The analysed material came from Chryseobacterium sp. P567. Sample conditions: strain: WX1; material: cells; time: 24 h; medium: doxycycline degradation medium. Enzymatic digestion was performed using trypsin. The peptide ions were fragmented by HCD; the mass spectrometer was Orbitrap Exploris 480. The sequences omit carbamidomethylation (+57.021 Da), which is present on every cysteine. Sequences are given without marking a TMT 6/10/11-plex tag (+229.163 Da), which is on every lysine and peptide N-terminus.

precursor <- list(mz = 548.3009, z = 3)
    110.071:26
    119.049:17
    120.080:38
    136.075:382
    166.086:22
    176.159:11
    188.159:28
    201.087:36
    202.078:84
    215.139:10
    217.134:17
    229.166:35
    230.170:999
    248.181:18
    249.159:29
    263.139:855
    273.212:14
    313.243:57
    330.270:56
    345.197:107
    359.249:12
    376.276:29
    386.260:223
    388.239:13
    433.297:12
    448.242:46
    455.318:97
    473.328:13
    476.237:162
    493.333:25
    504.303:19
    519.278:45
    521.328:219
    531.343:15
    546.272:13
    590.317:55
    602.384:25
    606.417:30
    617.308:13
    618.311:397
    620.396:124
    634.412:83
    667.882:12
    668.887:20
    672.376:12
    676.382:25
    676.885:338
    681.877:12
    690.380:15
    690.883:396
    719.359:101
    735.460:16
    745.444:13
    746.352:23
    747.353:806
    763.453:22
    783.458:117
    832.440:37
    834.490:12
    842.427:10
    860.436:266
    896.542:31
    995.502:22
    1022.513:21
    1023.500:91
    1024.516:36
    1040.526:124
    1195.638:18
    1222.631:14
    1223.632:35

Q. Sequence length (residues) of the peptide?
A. Peptide length = 10 residues.

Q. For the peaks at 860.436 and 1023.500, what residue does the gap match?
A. The match is tyrosine (Y): gap 163.064, residue mass 163.063.

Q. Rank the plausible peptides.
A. DMAAELYKPF
Chance of being right: 0.99

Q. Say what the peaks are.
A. 166.086 = y1; 263.139 = y2; 620.396 = y3; 783.458 = y4; 896.542 = y5; 345.197 = b1; 476.237 = b2; 618.311 = b4; 747.353 = b5; 860.436 = b6; 1023.500 = b7; 690.883 = b8++; 602.384 = y3-H2O; 842.427 = b6-H2O; 681.877 = b8-H2O++; 448.242 = a2; 519.278 = a3; 590.317 = a4; 719.359 = a5; 832.440 = a6; 995.502 = a7; 201.087 = int AE; 455.318 = int KP; 493.333 = int YK-CO; 521.328 = int YK; 634.412 = int LYK; 763.453 = int ELYK; 120.080 = imm F; 136.075 = imm Y; 230.170 = intact tag

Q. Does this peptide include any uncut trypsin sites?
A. Zero missed sites.

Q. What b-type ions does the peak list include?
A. b1, b2, b4, b5, b6, b7 and b8.

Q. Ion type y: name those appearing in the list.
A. y1, y2, y3, y4 and y5.

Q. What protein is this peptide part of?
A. DNA-directed RNA polymerase subunit beta' (rpoC, A0A1Z3W9B4, Chryseobacterium indologenes), residues 385 to 394 (other genes whose proteins hold it: 1).